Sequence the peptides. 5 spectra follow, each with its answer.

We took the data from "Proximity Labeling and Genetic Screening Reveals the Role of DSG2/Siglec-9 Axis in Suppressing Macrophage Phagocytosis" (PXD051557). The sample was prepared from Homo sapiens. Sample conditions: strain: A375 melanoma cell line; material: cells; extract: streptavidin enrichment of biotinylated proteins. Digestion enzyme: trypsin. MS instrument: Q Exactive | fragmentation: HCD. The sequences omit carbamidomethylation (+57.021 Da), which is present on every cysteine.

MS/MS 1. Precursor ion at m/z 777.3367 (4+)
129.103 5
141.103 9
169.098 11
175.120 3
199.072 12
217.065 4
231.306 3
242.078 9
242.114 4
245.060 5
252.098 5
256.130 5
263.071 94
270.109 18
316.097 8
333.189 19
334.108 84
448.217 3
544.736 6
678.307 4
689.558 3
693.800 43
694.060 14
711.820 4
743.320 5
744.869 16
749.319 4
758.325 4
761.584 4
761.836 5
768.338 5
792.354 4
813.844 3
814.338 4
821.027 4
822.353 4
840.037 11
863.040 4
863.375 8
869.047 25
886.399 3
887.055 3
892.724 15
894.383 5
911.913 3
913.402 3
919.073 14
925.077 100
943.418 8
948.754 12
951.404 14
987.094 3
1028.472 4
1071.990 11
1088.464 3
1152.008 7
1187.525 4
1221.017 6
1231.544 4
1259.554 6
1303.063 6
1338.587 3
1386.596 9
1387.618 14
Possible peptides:
1. M(+15.99)DAPASGSACSGLNKQEPGGSHGSETEDTGR (99%)
Peak labels:
mz,ion
141.103,int(AP-CO)
169.098,int(AP)
175.120,y1
199.072,b2-CH4SO
245.060,b2-H2O
256.130,int(PAS)
263.071,b2
270.109,b3-CH4SO
316.097,b3-H2O
333.189,y3
334.108,b3
448.217,y4
544.736,y10++
678.307,y6
693.800,y14++
694.060,y28++++
711.820,y29++++
749.319,y15-H2O++
758.325,y15++
768.338,y22+++
813.844,y16-NH3++
821.027,y24+++
822.353,y16++
840.037,y25+++
869.047,y26+++
886.399,y17++
892.724,y27+++
894.383,y8
925.077,y28+++
943.418,y18++
948.754,y29+++
951.404,y9
987.094,y30+++
1028.472,y20++
1071.990,y21++
1088.464,y10
1152.008,y22++
1187.525,y23++
1259.554,y25++
1303.063,y26++
1338.587,y27++
1386.596,y14

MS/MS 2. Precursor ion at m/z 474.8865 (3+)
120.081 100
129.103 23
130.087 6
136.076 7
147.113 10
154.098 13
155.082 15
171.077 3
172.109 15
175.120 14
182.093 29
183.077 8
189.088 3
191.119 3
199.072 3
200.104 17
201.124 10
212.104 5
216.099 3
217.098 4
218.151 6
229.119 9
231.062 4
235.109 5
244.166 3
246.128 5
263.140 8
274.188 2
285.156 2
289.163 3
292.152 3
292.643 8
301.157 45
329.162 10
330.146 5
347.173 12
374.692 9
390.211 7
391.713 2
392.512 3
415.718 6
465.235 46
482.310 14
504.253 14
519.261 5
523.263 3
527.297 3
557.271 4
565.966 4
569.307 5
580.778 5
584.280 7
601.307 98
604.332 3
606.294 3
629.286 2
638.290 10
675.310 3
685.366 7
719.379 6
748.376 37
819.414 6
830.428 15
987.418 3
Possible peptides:
1. FDDTNPEKEEAK (99%)
Peak labels:
mz,ion
120.081,imm(F)
129.103,y1-H2O
130.087,y1-NH3
147.113,y1
201.124,y2-NH3
218.151,y2
235.109,a2
415.718,y7++
523.263,y9++
580.778,y10++
604.332,y5
629.286,y11-H2O++
638.290,y11++
830.428,y7

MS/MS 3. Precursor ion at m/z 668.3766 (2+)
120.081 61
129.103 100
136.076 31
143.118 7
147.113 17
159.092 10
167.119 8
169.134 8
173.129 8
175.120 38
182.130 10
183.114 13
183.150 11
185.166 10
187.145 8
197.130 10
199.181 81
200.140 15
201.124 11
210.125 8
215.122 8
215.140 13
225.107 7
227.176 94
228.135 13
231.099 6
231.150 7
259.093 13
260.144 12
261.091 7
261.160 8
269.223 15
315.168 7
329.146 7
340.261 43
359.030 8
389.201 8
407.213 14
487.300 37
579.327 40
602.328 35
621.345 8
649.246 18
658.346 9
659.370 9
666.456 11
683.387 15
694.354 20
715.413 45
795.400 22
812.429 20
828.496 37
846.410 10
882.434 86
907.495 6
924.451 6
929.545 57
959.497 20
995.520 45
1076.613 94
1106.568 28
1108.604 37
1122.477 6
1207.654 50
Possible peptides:
1. KMFTLLDVVNR (99%)
Peak labels:
mz,ion
120.081,imm(F)
175.120,y1
260.144,b2
389.201,b3-H2O
407.213,b3
487.300,y4
602.328,y5
621.345,b5
659.370,precursor-H2O++
715.413,y6
828.496,y7
929.545,y8
1076.613,y9
1207.654,y10

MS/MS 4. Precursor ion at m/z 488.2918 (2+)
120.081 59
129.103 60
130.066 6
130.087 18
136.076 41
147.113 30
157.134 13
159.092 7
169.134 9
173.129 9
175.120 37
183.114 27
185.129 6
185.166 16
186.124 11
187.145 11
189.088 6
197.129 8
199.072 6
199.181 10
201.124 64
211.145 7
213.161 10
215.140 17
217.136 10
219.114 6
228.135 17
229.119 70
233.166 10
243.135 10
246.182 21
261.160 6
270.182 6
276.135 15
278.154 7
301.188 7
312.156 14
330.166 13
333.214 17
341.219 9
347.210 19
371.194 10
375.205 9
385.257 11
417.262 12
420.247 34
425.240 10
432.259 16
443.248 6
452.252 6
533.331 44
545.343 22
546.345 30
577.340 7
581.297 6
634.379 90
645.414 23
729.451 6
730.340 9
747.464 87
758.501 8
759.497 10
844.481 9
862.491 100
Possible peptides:
1. IDITLSSVK (99%)
Peak labels:
mz,ion
129.103,y1-H2O
130.087,y1-NH3
147.113,y1
187.145,int(IT-CO)
197.129,int(IT-H2O)
201.124,a2
215.140,int(IT)
229.119,b2
246.182,y2
312.156,int(DIT-H2O)
330.166,int(DIT)
333.214,y3
420.247,y4
425.240,b4-H2O
443.248,b4
533.331,y5
634.379,y6
729.451,y7-H2O
747.464,y7
844.481,y8-H2O
862.491,y8

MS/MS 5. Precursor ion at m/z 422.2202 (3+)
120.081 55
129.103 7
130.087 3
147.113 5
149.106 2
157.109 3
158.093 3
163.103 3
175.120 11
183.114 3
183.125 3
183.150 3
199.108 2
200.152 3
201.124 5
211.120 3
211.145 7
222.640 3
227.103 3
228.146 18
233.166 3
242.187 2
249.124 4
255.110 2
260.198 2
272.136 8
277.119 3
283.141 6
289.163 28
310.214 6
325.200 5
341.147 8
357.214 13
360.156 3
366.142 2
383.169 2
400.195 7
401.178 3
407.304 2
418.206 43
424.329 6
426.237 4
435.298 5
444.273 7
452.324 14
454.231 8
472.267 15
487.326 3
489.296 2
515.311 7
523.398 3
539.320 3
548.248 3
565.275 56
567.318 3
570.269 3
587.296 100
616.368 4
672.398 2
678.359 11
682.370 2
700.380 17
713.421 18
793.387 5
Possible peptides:
1. RAPFDLFENR (99%)
Peak labels:
mz,ion
120.081,imm(F)
157.109,y1-H2O
158.093,y1-NH3
163.103,b3++
175.120,y1
200.152,a2
211.120,b2-NH3
228.146,b2
249.124,int(FE-CO)
272.136,y2-NH3
277.119,int(FE)
283.141,y4++
289.163,y2
325.200,b3
360.156,int(PFD)
400.195,y3-H2O
401.178,y3-NH3
418.206,y3
444.273,a4
472.267,b4
548.248,y4-NH3
565.275,y4
570.269,b5-NH3
587.296,b5
678.359,y5
682.370,b6-H2O
700.380,b6
793.387,y6